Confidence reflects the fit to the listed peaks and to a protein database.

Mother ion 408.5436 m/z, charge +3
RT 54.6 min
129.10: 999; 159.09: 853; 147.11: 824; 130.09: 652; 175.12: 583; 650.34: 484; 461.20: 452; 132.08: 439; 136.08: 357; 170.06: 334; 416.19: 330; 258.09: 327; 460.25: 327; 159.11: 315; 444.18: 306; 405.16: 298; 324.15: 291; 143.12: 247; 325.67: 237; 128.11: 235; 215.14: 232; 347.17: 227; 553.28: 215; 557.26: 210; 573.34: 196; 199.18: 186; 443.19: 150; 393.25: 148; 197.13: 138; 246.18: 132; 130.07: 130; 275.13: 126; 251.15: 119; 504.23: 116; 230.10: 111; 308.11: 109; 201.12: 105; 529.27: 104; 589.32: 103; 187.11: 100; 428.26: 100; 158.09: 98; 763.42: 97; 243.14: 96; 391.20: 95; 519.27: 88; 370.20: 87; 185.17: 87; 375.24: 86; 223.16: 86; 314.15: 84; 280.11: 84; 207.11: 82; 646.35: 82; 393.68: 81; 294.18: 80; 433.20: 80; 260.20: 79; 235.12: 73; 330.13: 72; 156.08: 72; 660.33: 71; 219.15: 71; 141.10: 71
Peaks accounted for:
ion	m/z
y1 +K	147.11
y2 +V	246.18
y3 +F	393.25
y3(2+)	197.13
y4 +C[Carbamidomethyl]	553.28
y5 +P	650.34
y5(2+)	325.67
y6 +L	763.42
y8(2+) +HH	519.27
b2 +WH	324.15
b3 +H	461.20
b6(2+) +LPC[Carbamidomethyl]	416.19
y1-18	129.10
y1-17	130.09
y3-18	375.24
b3-18	443.19
int PC[Carbamidomethyl]F	405.16
int PC[Carbamidomethyl]FV	504.23
immonium W	159.09
Sequence: WHHLPC[Carbamidomethyl]FVK (prob. 99%)
Chemical formula: C59H82N16O11S | Theoretical neutral mass: 1222.6070 Da | Mass error: +1.6 ppm | Backbone bonds with an ion: 8 of 8 | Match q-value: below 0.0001 | Residues whose order the peaks leave open: none

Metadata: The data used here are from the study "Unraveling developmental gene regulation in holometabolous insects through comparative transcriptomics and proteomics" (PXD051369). Species sampled: Bombyx mori. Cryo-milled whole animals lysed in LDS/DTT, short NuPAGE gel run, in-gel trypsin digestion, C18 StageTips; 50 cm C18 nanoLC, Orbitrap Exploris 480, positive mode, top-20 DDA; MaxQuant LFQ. Conditions of this sample: material: whole animal; time: pupa, day 3 post-pupation; stage: pupa. The proteins underwent trypsin digestion. Fragment spectra were generated by HCD and measured on Orbitrap Exploris 480.